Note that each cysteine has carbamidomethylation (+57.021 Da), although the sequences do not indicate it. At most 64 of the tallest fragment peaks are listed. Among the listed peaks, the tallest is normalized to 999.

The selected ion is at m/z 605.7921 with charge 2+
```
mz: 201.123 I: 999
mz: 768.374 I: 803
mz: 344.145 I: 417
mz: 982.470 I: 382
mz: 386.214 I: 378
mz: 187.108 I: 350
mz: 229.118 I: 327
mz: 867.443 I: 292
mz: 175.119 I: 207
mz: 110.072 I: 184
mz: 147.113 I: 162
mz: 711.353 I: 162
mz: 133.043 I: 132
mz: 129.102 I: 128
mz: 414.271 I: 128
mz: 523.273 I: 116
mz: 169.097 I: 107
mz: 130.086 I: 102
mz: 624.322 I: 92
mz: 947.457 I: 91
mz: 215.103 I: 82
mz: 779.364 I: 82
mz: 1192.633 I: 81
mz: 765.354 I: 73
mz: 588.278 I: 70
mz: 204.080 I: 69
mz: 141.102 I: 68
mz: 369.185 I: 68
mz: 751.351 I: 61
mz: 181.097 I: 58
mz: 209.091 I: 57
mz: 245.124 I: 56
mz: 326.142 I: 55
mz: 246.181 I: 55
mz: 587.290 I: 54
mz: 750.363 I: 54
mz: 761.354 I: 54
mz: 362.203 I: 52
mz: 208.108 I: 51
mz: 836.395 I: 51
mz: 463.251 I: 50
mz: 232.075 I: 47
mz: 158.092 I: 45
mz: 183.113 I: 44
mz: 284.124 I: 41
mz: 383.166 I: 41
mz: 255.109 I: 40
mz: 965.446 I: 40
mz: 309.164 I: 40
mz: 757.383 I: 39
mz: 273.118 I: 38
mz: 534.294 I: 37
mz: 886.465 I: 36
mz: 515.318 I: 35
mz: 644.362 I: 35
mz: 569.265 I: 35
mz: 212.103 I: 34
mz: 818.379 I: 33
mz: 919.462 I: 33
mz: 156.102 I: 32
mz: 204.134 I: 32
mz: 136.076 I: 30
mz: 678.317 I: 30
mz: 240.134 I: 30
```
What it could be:
1. DIDVGSTHPNR (high)
Molecular formula: C49H79N17O19
Mass error: -3.4 ppm
Explained intensity: 67%
Backbone bonds with an ion: 8 of 10
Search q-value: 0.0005
Measured neutral mass: 1209.570 Da
Assignments: 175.119 = y1 | 386.214 = y3 | 523.273 = y4 | 624.322 = y5 | 711.353 = y6 | 768.374 = y7 | 867.443 = y8 | 982.470 = y9 | 229.118 = b2 | 344.145 = b3 | 158.092 = y1-NH3 | 369.185 = y3-NH3 | 750.363 = y7-H2O | 751.351 = y7-NH3 | 965.446 = y9-NH3 | 201.123 = a2 | 187.108 = int DV-CO | 212.103 = int PN | 215.103 = int DV | 383.166 = int GSTH | 110.072 = imm. H

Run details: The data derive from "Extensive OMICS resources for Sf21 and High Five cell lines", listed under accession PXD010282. The study covers Spodoptera frugiperda and Trichoplusia ni. Sample details: strain: Sf21; material: cells; extract: tryptic peptides, high pH reversed-phase prefractionated; method: MaxQuant Andromeda peak list, HCD FTMS. The protease used was trypsin. Fragments with a clear isotope pattern were recalculated as singly charged ions.